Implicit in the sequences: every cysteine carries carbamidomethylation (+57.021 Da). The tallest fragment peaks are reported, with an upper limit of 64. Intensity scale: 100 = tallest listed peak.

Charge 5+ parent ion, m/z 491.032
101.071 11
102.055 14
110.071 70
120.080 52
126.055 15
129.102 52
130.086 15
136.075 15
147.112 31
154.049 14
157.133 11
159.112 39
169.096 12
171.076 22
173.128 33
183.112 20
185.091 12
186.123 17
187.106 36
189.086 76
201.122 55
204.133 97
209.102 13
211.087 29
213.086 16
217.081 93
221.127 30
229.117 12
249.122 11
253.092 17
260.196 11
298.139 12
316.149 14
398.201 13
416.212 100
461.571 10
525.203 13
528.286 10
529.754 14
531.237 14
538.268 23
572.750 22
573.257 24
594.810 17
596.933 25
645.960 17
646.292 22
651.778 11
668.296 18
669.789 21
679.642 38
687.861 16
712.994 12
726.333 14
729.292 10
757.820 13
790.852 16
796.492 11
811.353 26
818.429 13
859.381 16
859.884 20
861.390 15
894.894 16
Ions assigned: [(101.07, "imm(Q)"), (102.06, "imm(E)"), (110.07, "imm(H)"), (120.08, "imm(F)"), (129.10, "y1-H2O"), (130.09, "y1-NH3"), (147.11, "y1"), (159.11, "a2"), (169.10, "b2-H2O"), (173.13, "VT-CO internal"), (183.11, "VT-H2O internal"), (185.09, "DP-CO internal"), (186.12, "y2-H2O"), (187.11, "b2"), (189.09, "SE-CO internal"), (201.12, "VT internal"), (204.13, "y2"), (209.10, "AH internal"), (213.09, "DP internal"), (217.08, "SE internal"), (221.13, "TF-CO internal"), (229.12, "EV internal"), (249.12, "TF internal"), (253.09, "HD internal"), (298.14, "b3-H2O"), (316.15, "b3"), (398.20, "y4-H2O"), (416.21, "y4"), (531.24, "y5"), (572.75, "y11++"), (573.26, "y16+++"), (596.93, "y17+++"), (645.96, "y18+++"), (646.29, "y18+++ M+1"), (668.30, "y6"), (669.79, "y13++"), (679.64, "y19+++"), (726.33, "y14++"), (790.85, "y15++"), (859.38, "y16++"), (859.88, "y16++ M+1"), (894.89, "y17++")]
Possible identities: {"VSEVTFAHELGHGFGSQHDPDGK": "99%"}
Mods: none
Formula: C107H155N31O36
Explained intensity: 79%
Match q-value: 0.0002
From protein: ADAM10 endopeptidase (LOC116291980, A0A6P8HQW9)
Order taken from the database: V1-S2, G11-H12, G13-Q17, P20-D21

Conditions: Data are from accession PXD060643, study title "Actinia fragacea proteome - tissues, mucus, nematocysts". Sampled organism(s): Actinia fragacea. Sample conditions: extract: SDT buffer protein extract, trypsin digest. Digestion was done with trypsin. Measurements were performed with Q Exactive HF as the instrument.